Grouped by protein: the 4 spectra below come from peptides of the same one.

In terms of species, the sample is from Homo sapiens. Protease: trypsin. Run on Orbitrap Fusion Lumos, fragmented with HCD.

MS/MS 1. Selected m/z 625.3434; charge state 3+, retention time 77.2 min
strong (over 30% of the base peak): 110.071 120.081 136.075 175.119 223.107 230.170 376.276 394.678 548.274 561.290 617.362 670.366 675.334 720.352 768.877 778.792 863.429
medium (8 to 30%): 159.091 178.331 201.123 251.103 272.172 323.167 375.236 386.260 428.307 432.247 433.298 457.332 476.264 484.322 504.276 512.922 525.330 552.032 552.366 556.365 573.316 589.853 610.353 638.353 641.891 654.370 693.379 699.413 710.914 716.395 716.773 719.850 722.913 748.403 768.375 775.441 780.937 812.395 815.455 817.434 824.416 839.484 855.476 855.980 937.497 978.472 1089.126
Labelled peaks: 120.081 -> imm(F), 159.091 -> imm(W), 175.119 -> y1, 230.170 -> tag ion, 457.332 -> b2, 476.264 -> y4, 573.316 -> y5, 670.366 -> y6, 748.403 -> b11^2+, 815.455 -> b5, 817.434 -> y7
Candidate: VK(+229.16)WGDIEFPPPFGR - confident

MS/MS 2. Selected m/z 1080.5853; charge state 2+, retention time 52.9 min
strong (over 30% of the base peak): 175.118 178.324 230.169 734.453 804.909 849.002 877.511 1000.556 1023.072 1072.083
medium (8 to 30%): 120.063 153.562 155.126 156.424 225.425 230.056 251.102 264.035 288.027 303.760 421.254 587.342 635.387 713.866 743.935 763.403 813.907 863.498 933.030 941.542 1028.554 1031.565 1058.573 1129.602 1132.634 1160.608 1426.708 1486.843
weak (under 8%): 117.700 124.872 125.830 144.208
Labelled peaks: 175.118 -> y1, 230.169 -> tag ion, 251.102 -> a2, 421.254 -> y3, 635.387 -> y5, 713.866 -> b10^2+, 734.453 -> y6, 743.935 -> y10^2+, 763.403 -> b11^2+, 804.909 -> b12-18^2+, 813.907 -> b12^2+, 849.002 -> y12^2+, 863.498 -> y7, 877.511 -> y13^2+, 933.030 -> y14-17^2+, 941.542 -> y14^2+, 1000.556 -> y8, 1023.072 -> y15^2+, 1031.565 -> b7, 1072.083 -> precursor-17^2+, 1129.602 -> y9, 1160.608 -> b8, 1426.708 -> b10, 1486.843 -> y10
Candidate: DYQGPLK(+229.16)EHEVTIFVR - confident

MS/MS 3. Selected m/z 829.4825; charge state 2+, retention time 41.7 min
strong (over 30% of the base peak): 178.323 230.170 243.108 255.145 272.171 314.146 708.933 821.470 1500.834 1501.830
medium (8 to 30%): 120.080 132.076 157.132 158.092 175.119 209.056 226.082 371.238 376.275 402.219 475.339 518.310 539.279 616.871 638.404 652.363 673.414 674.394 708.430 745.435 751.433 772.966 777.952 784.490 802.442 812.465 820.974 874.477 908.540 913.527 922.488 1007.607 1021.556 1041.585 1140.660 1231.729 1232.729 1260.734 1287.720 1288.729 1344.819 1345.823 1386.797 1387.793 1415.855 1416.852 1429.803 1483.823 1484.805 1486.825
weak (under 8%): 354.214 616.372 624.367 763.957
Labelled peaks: 120.080 -> imm(F), 158.092 -> y1-17, 175.119 -> y1, 226.082 -> b2-17, 230.170 -> tag ion, 243.108 -> b2, 255.145 -> y2-17, 272.171 -> y2, 314.146 -> b3, 354.214 -> y3-17, 371.238 -> y3, 518.310 -> y4, 616.372 -> y9^2+, 674.394 -> y6, 708.430 -> y11^2+, 745.435 -> y7, 763.957 -> y12-17^2+, 784.490 -> b5, 820.974 -> precursor-17^2+, 874.477 -> y8, 913.527 -> b6, 1041.585 -> b8, 1140.660 -> b9, 1231.729 -> y9, 1232.729 -> y9 13C, 1287.720 -> b10, 1288.729 -> b10 13C, 1344.819 -> y10, 1386.797 -> b11, 1415.855 -> y11, 1483.823 -> b12
Candidate: NQALK(+229.16)EAGVFVPR - confident

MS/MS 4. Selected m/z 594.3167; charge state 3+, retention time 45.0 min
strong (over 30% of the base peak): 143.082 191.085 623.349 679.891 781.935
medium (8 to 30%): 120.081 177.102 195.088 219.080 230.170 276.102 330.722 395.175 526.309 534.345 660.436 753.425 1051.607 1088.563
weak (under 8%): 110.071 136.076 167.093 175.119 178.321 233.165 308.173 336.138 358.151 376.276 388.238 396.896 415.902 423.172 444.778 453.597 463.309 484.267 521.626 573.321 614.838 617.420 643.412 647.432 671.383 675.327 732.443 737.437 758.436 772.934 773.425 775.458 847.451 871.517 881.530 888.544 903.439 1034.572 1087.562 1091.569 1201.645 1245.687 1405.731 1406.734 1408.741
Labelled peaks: 110.071 -> imm(H), 120.081 -> imm(F), 136.076 -> imm(Y), 167.093 -> internal GH-28, 175.119 -> y1, 191.085 -> a2, 195.088 -> internal GH, 219.080 -> b2, 230.170 -> tag ion, 276.102 -> b3, 308.173 -> internal IGH, 330.722 -> y3^2+, 336.138 -> internal MGF, 358.151 -> internal GHY, 388.238 -> y4^2+, 395.175 -> a4, 423.172 -> b4, 444.778 -> y5^2+, 521.626 -> y11^3+, 526.309 -> y6^2+, 614.838 -> y8-17^2+, 623.349 -> y8^2+, 643.412 -> y3-17, 660.436 -> y3, 671.383 -> y9-17^2+, 679.891 -> y9^2+, 753.425 -> y10^2+, 758.436 -> y4-17, 772.934 -> y11-18^2+, 773.425 -> y11-17^2+, 775.458 -> y4, 781.935 -> y11^2+, 847.451 -> y12^2+, 871.517 -> y5-17, 888.544 -> y5, 1051.607 -> y6, 1245.687 -> y8
Candidate: SMGFIGHYLDQK(+229.16)R - confident

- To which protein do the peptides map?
  ATP-citrate synthase (ACLY, P53396).

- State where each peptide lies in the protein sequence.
  VKWGDIEFPPPFGR (231-244), DYQGPLKEHEVTIFVR (363-378), NQALKEAGVFVPR (776-788), SMGFIGHYLDQKR (1066-1078).

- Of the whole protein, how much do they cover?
  56/1101 residues (5%).